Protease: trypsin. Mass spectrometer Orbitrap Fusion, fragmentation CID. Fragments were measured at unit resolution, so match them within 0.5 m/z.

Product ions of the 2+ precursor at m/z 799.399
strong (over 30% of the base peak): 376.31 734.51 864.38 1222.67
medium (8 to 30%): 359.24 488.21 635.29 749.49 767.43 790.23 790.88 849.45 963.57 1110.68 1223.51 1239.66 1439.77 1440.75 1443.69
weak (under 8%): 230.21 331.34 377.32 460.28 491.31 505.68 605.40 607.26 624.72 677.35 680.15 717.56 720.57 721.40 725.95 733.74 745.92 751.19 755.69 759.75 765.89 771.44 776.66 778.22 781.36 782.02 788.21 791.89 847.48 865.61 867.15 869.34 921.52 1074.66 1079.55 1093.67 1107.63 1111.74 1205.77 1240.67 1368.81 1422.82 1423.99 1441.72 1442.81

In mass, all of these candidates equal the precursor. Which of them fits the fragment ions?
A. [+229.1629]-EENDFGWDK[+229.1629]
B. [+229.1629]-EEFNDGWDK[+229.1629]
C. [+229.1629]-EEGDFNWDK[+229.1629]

Selected: B, [+229.1629]-EEFNDGWDK[+229.1629]. Series b and y, matched ions: 13 for A, 16 for B and 11 for C.

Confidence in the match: 0.99
Ion assignments:
376.31 → y1 +K[+229.1629]
491.31 → y2 +D
677.35 → y3 +W
734.51 → y4 +G
849.45 → y5 +D
963.57 → y6 +N
1110.68 → y7 +F
1239.66 → y8 +E
359.24 → b1 +[+229.1629]-E
488.21 → b2 +E
635.29 → b3 +F
749.49 → b4 +N
864.38 → b5 +D
921.52 → b6 +G
1107.63 → b7 +W
1222.67 → b8 +D
717.56 → y4-NH3
1093.67 → y7-NH3
847.48 → b5-NH3
331.34 → a1
460.28 → a2
607.26 → a3
1079.55 → a7
790.23 → precursor-H2O^2
377.32 → y1 isotope
1111.74 → y7 isotope
1223.51 → b8 isotope
1240.67 → y8 isotope